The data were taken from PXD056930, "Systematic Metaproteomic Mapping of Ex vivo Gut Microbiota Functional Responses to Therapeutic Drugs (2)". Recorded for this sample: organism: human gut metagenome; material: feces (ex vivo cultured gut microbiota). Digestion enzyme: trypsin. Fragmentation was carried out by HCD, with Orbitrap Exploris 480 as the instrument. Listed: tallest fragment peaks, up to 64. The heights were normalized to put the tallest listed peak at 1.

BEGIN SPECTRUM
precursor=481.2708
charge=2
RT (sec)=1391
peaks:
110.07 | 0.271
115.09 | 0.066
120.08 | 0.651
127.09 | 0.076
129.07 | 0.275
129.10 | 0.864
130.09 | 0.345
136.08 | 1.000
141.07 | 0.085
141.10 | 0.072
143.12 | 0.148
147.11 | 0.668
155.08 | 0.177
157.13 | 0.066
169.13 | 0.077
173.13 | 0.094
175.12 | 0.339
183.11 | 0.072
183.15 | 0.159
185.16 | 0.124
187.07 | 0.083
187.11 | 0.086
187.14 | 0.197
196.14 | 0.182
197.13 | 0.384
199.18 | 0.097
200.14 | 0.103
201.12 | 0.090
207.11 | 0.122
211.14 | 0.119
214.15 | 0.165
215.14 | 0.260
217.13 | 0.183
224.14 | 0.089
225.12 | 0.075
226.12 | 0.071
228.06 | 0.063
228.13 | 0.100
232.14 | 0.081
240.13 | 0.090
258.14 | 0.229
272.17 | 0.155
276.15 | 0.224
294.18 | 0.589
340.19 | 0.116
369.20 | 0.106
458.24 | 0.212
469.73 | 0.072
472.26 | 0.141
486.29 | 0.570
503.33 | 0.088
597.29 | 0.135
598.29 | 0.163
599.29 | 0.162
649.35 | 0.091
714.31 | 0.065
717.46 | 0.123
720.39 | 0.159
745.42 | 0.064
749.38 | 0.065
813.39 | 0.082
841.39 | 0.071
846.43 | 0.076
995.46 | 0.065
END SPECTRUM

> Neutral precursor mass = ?
960.527 Da, i.e. (m/z − 1.00728) × 2.

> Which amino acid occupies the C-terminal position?
Lysine, symbol K.

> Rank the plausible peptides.
QLAYPIEK
Estimated probability: 99%

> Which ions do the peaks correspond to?
- 129.10: y1-H2O
- 130.09: y1-NH3
- 136.08: imm. Y
- 147.11: y1
- 214.15: a2
- 224.14: b2-H2O
- 225.12: b2-NH3
- 258.14: y2-H2O
- 276.15: y2
- 458.24: b4-H2O
- 472.26: parent-H2O 2+
- 486.29: y4
- 649.35: y5
- 720.39: y6